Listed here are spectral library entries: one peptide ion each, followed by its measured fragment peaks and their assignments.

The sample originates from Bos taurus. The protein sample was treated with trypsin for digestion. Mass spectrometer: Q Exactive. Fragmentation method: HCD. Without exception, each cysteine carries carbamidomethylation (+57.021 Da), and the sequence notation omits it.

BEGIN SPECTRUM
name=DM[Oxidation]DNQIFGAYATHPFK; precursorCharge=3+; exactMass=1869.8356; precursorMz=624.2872
   Ion m/z    rel_int Annotation
================================
   147.113       28.1         y1
   159.091       14.9
   171.077       22.3
   173.128       18.6
   175.120       16.4
   182.045       60.1
   183.113       22.0
   197.129       15.0
   199.071       17.3   b2-CH4SO
   199.181       13.2
   201.123       51.1
   205.097       20.3     int FG
   207.114       11.0
   217.136       19.0  int PF-CO
   229.119       13.1
   233.165       27.5  int IF-CO
   243.109       16.5     int NQ
   245.130       11.1     int PF
   246.043       20.3
   261.159       13.6     int IF
   263.070       31.5         b2
   276.132       11.1    int FGA
   285.130       10.2
   288.203       12.4
   303.987       45.8
   358.136       28.1    int DNQ
   379.213       22.1
   391.235       67.4         y3
   432.225       22.9       y7++
   471.217       10.3   int DNQI
   490.261       13.6
   492.139       17.1         b4
   509.166       17.0
   510.283       17.5     y4-H2O
   511.298       11.8
   528.292       23.3         y4
   569.787       37.8      y10++
   573.275       16.1
   601.268       25.9
   603.177       13.7     b5-NH3
   614.349       10.2
   620.197       87.4         b5
   626.311       14.4
   629.339       29.8         y5
   663.655       14.6
   669.282       10.2   b6-CH4SO
   681.344       12.3
   700.379       68.5         y6
   716.257       19.7     b6-NH3
   729.362       11.9
   733.283       41.1         b6
   748.352       16.6
   757.427       50.3
   805.394       12.9
   818.432       15.4
   822.458       25.0
   858.474       15.9
   863.443       68.4         y7
   934.482       26.9         y8
   944.409       11.1   b9-CH4SO
   964.487       12.7
   971.551       11.1
   991.504      100.0         y9
  1138.570       81.3        y10
END SPECTRUM
Confidence in the match: high

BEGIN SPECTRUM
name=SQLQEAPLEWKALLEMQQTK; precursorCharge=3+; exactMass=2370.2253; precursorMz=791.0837
   Ion m/z    rel_int Annotation
================================
   147.113       10.3         y1
   157.133       12.6
   173.128        7.1
   181.061       18.1
   183.149        6.6
   185.128        8.7
   187.144        9.5
   199.071        7.8     b2-NH3
   199.181       32.6
   211.144        8.7
   216.098      100.0         b2
   227.175       12.0
   228.133        6.9
   242.149       14.2
   244.165       16.7
   258.107        7.9
   279.097       13.4
   303.989       15.1
   329.144        7.0    int QEA
   329.181       17.0         b3
   340.186        7.8    int PLE
   343.163        9.0
   371.192        7.1    int LQE
   378.164        7.2
   442.231        6.9   int LQEA
   470.334        9.5
   559.372       12.4
   635.319       10.4         y5
   666.456       16.0
   725.391        6.7
   764.360       13.6         y6
   777.486        8.7
   857.965       33.8      y14++
   859.451        8.0
   877.445       15.0         y7
   880.470        6.8
   886.393        6.9
   893.484       24.5      y15++
   893.981       29.3 y15++ isotope
   907.615        9.5
   918.827        8.1
   948.994        7.7  y16-H2O++
   958.007       20.1      y16++
   958.508       32.8 y16++ isotope
   975.527        6.7
   990.531       12.4         y8
  1013.526       28.5  y17-NH3++
  1022.039        9.7      y17++
  1022.535       19.6 y17++ isotope
  1023.556       10.2
  1061.565       23.4         y9
  1078.578       26.0      y18++
  1079.077       45.7 y18++ isotope
  1080.544        7.7
  1084.579       26.8
  1117.738       27.4
  1118.755       12.8
  1157.129       13.8
  1189.653       11.6        y10
  1190.641        6.9
  1204.758        7.5
  1206.675        6.7
  1355.640        8.2
  1375.738       10.4        y11
END SPECTRUM
Confidence in the match: high